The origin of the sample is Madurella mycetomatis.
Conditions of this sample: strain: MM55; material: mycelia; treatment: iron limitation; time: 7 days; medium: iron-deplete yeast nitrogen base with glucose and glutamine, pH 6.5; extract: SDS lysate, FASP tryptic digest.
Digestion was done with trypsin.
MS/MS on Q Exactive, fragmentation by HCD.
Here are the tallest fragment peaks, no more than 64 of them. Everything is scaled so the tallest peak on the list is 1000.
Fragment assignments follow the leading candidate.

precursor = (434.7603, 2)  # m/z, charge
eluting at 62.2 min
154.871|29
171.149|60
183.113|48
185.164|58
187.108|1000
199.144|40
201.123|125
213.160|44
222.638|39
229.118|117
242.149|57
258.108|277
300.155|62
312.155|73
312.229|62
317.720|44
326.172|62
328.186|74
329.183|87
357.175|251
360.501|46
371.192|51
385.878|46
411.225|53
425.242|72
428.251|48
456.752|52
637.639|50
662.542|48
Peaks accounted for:
internal VV-28: 171.149
internal VL-28: 185.164
y2: 187.108
internal VV: 199.144
internal EV-28: 201.123
internal VL: 213.160
internal EV: 229.118
b3: 258.108
internal AEV: 300.155
internal VVL: 312.229
internal EVV: 328.186
a4: 329.183
b4: 357.175
Top hit: GAEVVLIPA (confidence 55%); else none of these (confidence 45%)